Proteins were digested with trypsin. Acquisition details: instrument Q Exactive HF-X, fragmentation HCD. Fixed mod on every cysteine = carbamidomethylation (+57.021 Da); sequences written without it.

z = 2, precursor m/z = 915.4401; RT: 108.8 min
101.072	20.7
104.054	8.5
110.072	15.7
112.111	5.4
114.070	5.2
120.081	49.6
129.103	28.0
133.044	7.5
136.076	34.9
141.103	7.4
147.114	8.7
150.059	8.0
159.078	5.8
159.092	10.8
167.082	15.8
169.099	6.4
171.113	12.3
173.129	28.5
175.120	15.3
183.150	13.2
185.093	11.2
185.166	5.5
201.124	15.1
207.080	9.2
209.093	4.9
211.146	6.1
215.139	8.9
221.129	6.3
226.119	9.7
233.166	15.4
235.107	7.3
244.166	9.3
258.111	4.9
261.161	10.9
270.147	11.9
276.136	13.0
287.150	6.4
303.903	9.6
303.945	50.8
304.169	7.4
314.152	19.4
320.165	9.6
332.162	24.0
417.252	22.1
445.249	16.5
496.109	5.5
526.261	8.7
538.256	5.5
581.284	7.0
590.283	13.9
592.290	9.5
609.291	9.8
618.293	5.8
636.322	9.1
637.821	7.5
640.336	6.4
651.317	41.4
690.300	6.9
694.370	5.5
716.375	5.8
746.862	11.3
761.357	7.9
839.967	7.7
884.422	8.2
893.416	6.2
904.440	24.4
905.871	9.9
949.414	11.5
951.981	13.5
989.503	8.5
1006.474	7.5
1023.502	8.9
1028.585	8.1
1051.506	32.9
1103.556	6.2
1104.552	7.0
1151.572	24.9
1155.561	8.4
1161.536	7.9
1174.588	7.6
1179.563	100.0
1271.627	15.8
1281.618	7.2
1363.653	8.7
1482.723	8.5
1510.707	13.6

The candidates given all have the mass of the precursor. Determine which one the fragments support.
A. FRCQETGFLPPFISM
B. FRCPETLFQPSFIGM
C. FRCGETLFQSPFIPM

B fits best. Compare the matched b and y ions: 1 for A, 12 for B and 1 for C.

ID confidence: 99%
Peaks accounted for: y1 (150.059) | y2 (207.080) | y3 (320.165) | y6 (651.317) | b5 (690.300) | b7 (904.440) | b8 (1051.506) | b8++ (526.261) | b9 (1179.563) | b9++ (590.283) | b11 (1363.653) | b12 (1510.707) | y7-H2O (761.357) | b2-NH3 (287.150) | b9-H2O (1161.536) | b9-H2O++ (581.284) | b12-H2O++ (746.862) | a9 (1151.572) | a12 (1482.723) | internal PSF-H2O (314.152) | internal PSF (332.162) | internal PSFI (445.249) | immonium Q (101.072) | immonium M (104.054) | immonium F (120.081) | immonium C(cam) (133.044)